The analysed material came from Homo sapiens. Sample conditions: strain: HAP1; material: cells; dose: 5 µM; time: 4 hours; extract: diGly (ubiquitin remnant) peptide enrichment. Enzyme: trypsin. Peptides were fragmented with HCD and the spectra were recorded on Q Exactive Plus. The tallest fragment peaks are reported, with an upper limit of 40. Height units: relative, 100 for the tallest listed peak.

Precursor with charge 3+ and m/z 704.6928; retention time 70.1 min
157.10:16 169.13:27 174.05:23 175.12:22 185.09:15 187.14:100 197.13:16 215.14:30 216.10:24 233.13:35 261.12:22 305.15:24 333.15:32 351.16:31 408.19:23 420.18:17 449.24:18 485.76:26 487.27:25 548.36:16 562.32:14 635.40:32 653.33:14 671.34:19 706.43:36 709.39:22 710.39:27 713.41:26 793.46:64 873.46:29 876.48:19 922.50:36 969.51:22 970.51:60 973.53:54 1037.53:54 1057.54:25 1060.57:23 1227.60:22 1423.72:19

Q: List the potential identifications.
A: TISQTSAPVW(kyn)DESASFLIR (confidence 90%)

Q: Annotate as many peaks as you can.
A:
y1: 175.12
a2: 187.14
b2-H2O: 197.13
b2: 215.14
int. SQ: 216.10
y4: 548.36
b7-H2O: 671.34
y6: 706.43
y7: 793.46
y8: 922.50
y9: 1037.53
b10-H2O: 1057.54
y10: 1227.60
y12: 1423.72

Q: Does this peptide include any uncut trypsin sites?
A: Count: 0.

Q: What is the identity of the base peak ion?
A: That peak, m/z 187.14, is a2: the first 2 residues (TI), charge 1+, minus CO.

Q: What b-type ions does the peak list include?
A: b2.

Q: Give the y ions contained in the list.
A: y1, y4, y6, y7, y8, y9, y10 and y12.